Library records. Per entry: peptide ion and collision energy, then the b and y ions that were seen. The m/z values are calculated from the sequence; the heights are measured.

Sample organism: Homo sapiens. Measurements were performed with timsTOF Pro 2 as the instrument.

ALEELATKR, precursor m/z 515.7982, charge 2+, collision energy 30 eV
303.214 20 y2
314.171 11 b3
404.262 5 y3
443.214 20 b4
475.299 50 y4
556.298 17 b5
588.383 38 y5
717.425 38 y6
846.468 100 y7
856.477 9 b8
959.552 10 y8

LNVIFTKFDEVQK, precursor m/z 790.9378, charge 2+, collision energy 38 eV
228.134 100 b2
275.171 33 y2
327.203 70 b3
374.240 50 y3
440.287 27 b4
503.282 39 y4
587.355 37 b5
618.309 43 y5
765.378 16 y6
893.473 32 y7
963.566 34 b8
994.520 53 y8
1078.593 50 b9
1141.589 44 y9
1207.636 29 b10
1353.741 38 y11

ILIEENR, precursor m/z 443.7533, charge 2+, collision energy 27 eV
227.175 8 b2
289.162 11 y2
418.204 4 y3
547.247 29 y4
660.331 100 y5
773.415 14 y6

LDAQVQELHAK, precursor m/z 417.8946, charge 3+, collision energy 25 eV
218.150 10 y2
229.118 4 b2
299.171 5 y5^2
300.155 11 b3
355.209 23 y3
363.201 13 y6^2
428.214 7 b4
468.293 11 y4
476.764 13 y8^2
512.283 21 y9^2
517.767 14 b9^2
527.282 4 b5
553.285 2 b10^2
569.796 11 y10^2
597.336 29 y5
655.341 19 b6
725.394 50 y6
824.462 100 y7
952.521 3 y8

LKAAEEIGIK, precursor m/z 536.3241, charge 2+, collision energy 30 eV
242.186 27 b2
260.197 13 y2
313.223 14 b3
317.218 18 y3
384.261 24 b4
430.302 18 y4
513.303 5 b5
559.345 20 y5
642.346 30 b6
688.388 20 y6
755.430 6 b7
759.425 31 y7
812.451 23 b8
830.462 100 y8
925.535 10 b9
958.557 13 y9

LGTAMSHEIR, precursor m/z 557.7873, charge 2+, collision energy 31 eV
272.160 32 b3
288.203 32 y2
343.198 21 b4
417.246 27 y3
474.238 10 b5
554.305 24 y4
641.337 100 y5
698.329 2 b7
772.377 49 y6
827.372 18 b8
843.414 37 y7
940.456 8 b9
944.462 20 y8
1001.483 31 y9